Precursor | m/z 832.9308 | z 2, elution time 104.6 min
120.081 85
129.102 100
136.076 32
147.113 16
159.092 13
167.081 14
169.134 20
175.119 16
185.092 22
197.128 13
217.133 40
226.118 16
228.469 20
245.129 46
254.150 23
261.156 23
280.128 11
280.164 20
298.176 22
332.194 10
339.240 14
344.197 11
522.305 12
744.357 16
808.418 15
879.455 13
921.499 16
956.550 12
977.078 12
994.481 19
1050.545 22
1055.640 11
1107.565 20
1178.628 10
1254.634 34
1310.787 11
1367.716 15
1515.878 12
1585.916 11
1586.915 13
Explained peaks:
147.113	y1 +K
261.156	y2 +N
332.194	y3 +A
808.418	y7
921.499	y8 +I
1050.545	y9 +E
1178.628	y10 +K
744.357	b6
129.102	y1-H2O
120.081	F immonium
Interpretation: [Gln->pyro-Glu]-QDFLKEIVETFANK (very strong)
Molecular formula: C77H117N17O24 | Mass error: +0.8 ppm | Share of listed intensity explained: 37% | Bond coverage: 7 of 13 | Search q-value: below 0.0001 | Source protein: E3 SUMO-protein ligase RanBP2 (RANBP2, P49792) | Location: 366-379 | Taxon: Homo sapiens | Observed mass: 1663.847 Da

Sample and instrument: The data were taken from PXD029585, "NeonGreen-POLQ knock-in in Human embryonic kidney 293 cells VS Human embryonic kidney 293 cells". The analysed material came from Homo sapiens. Sample conditions: strain: HEK-293T; material: nuclear extract; extract: mNeonGreen-Trap immunoprecipitation. Proteolytic enzyme: trypsin. Fragmentation by HCD; spectra measured on Orbitrap Exploris 480.